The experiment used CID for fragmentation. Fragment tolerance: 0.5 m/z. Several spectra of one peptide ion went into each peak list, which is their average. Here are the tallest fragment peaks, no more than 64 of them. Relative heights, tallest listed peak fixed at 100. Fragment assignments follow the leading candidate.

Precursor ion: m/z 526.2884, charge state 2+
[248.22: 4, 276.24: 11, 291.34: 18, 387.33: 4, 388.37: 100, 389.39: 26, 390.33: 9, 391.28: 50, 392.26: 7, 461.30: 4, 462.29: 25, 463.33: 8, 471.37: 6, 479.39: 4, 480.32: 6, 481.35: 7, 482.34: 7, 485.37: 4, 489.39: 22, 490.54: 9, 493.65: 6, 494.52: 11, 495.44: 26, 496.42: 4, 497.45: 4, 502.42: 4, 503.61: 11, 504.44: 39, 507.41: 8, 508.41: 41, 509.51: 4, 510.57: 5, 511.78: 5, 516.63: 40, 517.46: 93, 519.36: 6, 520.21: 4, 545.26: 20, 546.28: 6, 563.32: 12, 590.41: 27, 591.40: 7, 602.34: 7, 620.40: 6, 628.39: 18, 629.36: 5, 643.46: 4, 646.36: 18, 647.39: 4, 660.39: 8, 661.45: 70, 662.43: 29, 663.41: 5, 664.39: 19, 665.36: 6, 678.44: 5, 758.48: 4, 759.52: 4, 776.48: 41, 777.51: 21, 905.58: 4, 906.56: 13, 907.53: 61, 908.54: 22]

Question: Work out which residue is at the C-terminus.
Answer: Lysine, written K.

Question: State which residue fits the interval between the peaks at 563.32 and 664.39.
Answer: The spacing comes out at 101.07. That corresponds to threonine (T), residue mass 101.05.

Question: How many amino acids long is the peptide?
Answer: 7 residues.

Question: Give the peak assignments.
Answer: y1 +K[iTRAQ4plex] = 291.34, y2 +P = 388.37, y3 +T = 489.39, y4 +T = 590.41, y5 +A = 661.45, y6 +D = 776.48, b1 +[iTRAQ4plex]-M = 276.24, b2 +D = 391.28, b3 +A = 462.29, b4 +T = 563.32, b5 +T = 664.39, y3-H2O = 471.37, y5-H2O = 643.46, y6-H2O = 758.48, b4-H2O = 545.26, b5-H2O = 646.36, a1 = 248.22, prec-H2O(2+) = 517.46, y2 iso1 = 389.39, b2 iso1 = 392.26, b3 iso1 = 463.33, y3 iso1 = 490.54, b4-H2O iso1 = 546.28, y4 iso1 = 591.40, b5-H2O iso1 = 647.39, y5 iso1 = 662.43, b5 iso1 = 665.36, y6 iso1 = 777.51

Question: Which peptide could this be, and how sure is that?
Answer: [iTRAQ4plex]-MDATTPK[iTRAQ4plex]
Confidence in the match: 0.99

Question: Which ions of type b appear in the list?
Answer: b1, b2, b3, b4 and b5.